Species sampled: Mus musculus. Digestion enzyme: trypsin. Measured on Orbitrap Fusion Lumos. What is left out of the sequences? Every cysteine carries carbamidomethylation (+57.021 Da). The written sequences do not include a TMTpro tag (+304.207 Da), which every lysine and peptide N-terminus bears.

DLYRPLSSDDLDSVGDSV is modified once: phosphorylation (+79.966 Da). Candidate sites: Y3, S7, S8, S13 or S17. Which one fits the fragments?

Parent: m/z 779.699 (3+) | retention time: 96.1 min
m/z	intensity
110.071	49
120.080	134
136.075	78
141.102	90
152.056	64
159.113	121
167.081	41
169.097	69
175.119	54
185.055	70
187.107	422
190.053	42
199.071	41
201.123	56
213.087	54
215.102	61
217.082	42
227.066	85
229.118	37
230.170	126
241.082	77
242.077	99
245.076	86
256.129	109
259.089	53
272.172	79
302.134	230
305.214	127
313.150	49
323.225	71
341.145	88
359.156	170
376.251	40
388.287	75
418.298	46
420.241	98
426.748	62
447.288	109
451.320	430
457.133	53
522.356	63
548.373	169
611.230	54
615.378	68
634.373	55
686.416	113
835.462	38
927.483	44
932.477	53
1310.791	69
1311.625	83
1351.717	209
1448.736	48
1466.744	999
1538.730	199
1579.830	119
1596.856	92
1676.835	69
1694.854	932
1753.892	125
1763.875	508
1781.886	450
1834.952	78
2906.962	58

Localization to S17 is in line with y4+ at 457.133 and b13+ at 1781.886; localization to S13 is not. The modification must be on S17, not on S8, to fit b10+ at 1466.744, b12+ at 1694.854 and b13+ at 1781.886. b10+ at 1466.744, b12+ at 1694.854 and b13+ at 1781.886: consistent with S17, not with S7. So it is S17: DLYRPLSSDDLDSVGDS(ph)V.

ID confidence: very strong
Assignments: imm Y 136.075; y2-H3PO4+ 187.107; internal-LS 201.123; internal-DL 229.118; y3-H3PO4+ 302.134; cleaved tag 305.214; y4-H3PO4+ 359.156; b1+ 420.241; b4++ 426.748; y4+ 457.133; b4-NH3+ 835.462; b9+ 1351.717; b10-H2O+ 1448.736; b10+ 1466.744; b11+ 1579.830; b12-H2O+ 1676.835; b12+ 1694.854; a13+ 1753.892; b13-H2O+ 1763.875; b13+ 1781.886